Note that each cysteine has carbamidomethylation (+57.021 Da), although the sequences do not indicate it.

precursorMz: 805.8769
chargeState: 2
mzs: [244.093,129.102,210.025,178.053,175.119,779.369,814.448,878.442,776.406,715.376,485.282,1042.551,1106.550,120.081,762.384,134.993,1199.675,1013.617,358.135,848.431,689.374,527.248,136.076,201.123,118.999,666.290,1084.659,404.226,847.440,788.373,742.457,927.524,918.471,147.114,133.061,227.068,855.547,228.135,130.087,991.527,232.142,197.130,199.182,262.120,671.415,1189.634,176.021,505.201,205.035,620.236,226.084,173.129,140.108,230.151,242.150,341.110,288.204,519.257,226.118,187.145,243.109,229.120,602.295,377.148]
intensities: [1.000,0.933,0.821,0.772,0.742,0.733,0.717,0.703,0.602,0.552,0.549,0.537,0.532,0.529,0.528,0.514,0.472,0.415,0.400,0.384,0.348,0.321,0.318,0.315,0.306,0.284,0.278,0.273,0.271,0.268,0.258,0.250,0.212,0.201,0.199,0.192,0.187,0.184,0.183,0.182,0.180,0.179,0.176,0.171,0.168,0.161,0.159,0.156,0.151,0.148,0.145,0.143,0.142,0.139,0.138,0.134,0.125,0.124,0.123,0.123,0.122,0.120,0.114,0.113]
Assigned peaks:
175.119 → y1 +R
232.142 → y2 +G
404.226 → y4 +TA
519.257 → y5 +D
666.290 → y6 +M(+15.99)
779.369 → y7 +L
878.442 → y8 +V
991.527 → y9 +I
1106.550 → y10 +D
244.093 → b2 +DQ
358.135 → b3 +N
505.201 → b4 +F
620.236 → b5 +D
715.376 → y7-CH4SO
814.448 → y8-CH4SO
927.524 → y9-CH4SO
1042.551 → y10-CH4SO
226.084 → b2-H2O
227.068 → b2-NH3
341.110 → b3-NH3
377.148 → NFD internal
120.081 → imm(F)
Likeliest peptide: DQNFDIVLM(+15.99)DTAGR
Match probability: 99%
Mods: oxidation on M9
Elemental formula: C67H107N19O25S
Share of listed intensity explained: 41%
Cleavages seen: 11 of 13
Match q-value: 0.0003
Protein: Signal recognition particle receptor subunit alpha homolog (SRP101, P32916)
Organism: Saccharomyces cerevisiae
Order not shown by the fragments: D1-Q2, T11-A12

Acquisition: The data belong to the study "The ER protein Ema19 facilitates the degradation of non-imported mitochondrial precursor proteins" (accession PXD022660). Species listed for the study: Chlamydomonas reinhardtii and Saccharomyces cerevisiae. Experimental condition: material: cell lysate; medium: full medium with 2% glucose; extract: GFP-Trap co-immunoprecipitation, on-bead tryptic digest. Protein digestion was performed with trypsin. MS used: Q Exactive HF. Multiply charged fragments may be listed at their singly charged m/z, since the data were charge-deconvoluted.